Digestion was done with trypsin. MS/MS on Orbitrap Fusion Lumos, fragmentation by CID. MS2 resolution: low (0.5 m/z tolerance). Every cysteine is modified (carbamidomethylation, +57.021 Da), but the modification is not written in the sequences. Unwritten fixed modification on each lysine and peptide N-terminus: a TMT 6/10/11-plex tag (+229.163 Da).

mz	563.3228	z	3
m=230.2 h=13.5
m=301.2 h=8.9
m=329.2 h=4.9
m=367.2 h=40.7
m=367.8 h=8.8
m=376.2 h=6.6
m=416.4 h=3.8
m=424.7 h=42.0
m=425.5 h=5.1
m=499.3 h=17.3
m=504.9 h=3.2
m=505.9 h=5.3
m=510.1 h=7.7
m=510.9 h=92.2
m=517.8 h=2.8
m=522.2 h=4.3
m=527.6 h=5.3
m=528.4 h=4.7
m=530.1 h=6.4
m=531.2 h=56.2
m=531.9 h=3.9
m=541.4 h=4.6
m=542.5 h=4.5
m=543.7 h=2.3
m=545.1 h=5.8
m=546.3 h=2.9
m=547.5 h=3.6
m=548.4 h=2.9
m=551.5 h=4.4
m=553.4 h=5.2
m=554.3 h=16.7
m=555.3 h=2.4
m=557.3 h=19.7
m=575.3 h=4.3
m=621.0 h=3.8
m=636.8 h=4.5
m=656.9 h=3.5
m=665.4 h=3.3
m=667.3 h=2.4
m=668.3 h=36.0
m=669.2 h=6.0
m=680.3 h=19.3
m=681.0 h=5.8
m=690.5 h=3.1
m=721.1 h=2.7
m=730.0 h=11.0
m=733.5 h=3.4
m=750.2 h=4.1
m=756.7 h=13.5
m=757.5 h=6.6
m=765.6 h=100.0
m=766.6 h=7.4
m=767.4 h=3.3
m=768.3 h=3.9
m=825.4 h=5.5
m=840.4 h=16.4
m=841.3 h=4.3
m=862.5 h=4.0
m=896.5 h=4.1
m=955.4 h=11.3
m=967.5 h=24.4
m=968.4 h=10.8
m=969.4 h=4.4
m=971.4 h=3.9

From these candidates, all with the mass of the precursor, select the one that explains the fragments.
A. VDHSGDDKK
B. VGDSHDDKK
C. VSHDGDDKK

C (VSHDGDDKK).

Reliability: 99%
Assignments:
376.2,y1
733.5,y2
367.2,y2 2+
424.7,y3 2+
510.9,y5 2+
636.8,y7 2+
680.3,y8 2+
329.2,b1
553.4,b3
668.3,b4
840.4,b6
955.4,b7
656.9,b8 2+
301.2,a1
557.3,p-H2O 3+
669.2,b4 isotope
841.3,b6 isotope